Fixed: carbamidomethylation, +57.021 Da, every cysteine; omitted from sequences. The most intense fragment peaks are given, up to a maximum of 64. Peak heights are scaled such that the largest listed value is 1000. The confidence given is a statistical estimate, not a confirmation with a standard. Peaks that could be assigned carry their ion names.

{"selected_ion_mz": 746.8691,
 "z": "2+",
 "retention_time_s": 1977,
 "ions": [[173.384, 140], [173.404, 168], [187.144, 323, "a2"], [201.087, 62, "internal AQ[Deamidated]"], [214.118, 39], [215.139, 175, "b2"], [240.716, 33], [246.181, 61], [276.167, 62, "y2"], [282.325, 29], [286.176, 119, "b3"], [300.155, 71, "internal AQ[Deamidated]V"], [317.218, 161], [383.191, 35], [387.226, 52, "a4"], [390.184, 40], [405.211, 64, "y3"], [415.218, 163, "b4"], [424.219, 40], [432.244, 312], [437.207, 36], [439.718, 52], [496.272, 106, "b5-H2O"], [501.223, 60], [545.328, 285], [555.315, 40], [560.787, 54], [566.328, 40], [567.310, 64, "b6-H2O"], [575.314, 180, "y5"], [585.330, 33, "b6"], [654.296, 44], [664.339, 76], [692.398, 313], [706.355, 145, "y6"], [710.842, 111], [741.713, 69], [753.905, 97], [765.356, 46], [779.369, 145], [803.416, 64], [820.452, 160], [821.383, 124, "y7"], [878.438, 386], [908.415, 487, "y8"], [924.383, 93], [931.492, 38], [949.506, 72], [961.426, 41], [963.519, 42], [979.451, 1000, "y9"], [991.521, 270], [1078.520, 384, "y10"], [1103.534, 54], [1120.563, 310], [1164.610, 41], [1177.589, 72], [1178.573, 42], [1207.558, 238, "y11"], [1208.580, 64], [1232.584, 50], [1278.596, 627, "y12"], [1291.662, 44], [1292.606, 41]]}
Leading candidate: TIAQ[Deamidated]VASDMGIETR, probability 99%
Monoisotopic mass: 1491.7239 Da
Cleavages seen: 10 of 13
Precursor neutral mass: 1491.724 Da

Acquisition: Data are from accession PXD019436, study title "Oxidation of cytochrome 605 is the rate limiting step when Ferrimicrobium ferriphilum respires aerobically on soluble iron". Organism: Ferrimicrobium acidiphilum DSM 19497. Cleaved with trypsin. Acquisition: HCD on Orbitrap Fusion.